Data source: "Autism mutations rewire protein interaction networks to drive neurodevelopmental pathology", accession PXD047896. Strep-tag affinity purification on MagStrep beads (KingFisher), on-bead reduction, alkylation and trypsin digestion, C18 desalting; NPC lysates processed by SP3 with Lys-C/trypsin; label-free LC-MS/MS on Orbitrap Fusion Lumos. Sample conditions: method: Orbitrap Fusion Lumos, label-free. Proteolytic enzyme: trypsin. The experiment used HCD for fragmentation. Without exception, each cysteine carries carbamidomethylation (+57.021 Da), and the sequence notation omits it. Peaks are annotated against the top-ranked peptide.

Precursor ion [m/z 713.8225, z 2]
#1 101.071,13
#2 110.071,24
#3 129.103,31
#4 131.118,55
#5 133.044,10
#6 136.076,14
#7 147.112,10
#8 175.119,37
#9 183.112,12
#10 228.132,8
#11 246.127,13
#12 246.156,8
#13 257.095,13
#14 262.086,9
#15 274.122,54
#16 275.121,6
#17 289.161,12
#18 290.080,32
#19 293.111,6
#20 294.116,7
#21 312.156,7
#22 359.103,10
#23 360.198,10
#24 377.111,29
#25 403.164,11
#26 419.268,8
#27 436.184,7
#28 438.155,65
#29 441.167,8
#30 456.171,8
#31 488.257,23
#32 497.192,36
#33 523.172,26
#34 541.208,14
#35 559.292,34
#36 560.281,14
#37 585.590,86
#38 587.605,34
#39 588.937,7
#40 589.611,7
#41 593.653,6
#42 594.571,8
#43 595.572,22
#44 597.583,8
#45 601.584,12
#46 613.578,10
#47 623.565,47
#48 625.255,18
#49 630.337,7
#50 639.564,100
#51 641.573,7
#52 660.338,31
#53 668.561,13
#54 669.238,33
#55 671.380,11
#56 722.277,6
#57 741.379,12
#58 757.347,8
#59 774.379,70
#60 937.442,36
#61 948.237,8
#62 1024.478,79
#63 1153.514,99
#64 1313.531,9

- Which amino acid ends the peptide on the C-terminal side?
  R, that is, arginine.

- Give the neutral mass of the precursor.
  That works out to 1425.630 Da: (m/z − 1.00728) × 2.

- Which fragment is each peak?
  y1 at 175.119, y3 at 289.161, y4 at 360.198, y5 at 488.257, y6 at 559.292, y7 at 660.338, y8 at 774.379, y9 at 937.442, y10 at 1024.478, y11 at 1153.514, b2 at 274.122, b3 at 403.164, y8-NH3 at 757.347, a2 at 246.127, int CES-H2O at 359.103, int CES at 377.111, imm(Q) at 101.071, imm(C(cam)) at 133.044, imm(Y) at 136.076

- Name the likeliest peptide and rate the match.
  ICESYNTAQAGGR, 99%

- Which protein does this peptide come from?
  RING finger and CHY zinc finger domain-containing protein 1 (RCHY1, Q96PM5), residues 242 to 254.

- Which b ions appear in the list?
  b2 and b3.

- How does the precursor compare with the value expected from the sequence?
  -0.2 ppm, based on a calculated m/z of 713.8226.

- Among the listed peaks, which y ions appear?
  y1, y3, y4, y5, y6, y7, y8, y9, y10 and y11.